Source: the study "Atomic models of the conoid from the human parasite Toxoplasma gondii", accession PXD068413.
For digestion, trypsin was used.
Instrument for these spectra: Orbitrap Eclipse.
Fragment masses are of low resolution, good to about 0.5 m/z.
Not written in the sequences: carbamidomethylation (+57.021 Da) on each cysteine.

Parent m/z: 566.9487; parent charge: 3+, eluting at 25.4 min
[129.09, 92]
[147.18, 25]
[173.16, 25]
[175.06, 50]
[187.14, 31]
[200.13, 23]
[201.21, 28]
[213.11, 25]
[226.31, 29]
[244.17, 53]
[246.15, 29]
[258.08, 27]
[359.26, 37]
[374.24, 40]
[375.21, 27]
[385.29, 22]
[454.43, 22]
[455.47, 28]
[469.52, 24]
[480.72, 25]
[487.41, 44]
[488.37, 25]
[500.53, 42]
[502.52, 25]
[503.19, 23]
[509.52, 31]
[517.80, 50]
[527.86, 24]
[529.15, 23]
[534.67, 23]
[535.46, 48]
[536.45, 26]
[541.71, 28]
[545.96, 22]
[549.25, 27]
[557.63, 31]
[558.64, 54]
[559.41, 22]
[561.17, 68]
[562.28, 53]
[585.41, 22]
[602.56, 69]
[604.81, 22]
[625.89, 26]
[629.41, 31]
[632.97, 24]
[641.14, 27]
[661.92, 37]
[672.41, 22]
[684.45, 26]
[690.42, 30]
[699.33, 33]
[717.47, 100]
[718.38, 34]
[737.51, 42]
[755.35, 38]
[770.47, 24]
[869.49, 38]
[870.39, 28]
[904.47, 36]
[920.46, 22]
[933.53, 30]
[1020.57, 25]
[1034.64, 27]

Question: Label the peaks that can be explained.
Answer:
y1 175.06
a2 213.11
y2 246.15
y3 374.24
y4 487.41
b9²⁺ 549.25
p-H2O³⁺ 561.17
y5-NH3 585.41
y5 602.56
y6 717.47
y6+i 718.38
b6 755.35
b7 869.49

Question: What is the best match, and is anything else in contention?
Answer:
* (-17.03)-QEEKQENIDDLKAR - high, 99%

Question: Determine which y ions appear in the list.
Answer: y1, y2, y3, y4, y5 and y6.

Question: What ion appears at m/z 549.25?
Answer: m/z 549.25 is identified as b9²⁺, representing the first 9 residues (QEEKQENID), charge 2+.

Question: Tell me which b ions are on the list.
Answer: b6, b7 and b9.

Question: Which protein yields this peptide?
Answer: PH domain-containing protein (TGME49_208340, S8GKP6), residues 732 to 745.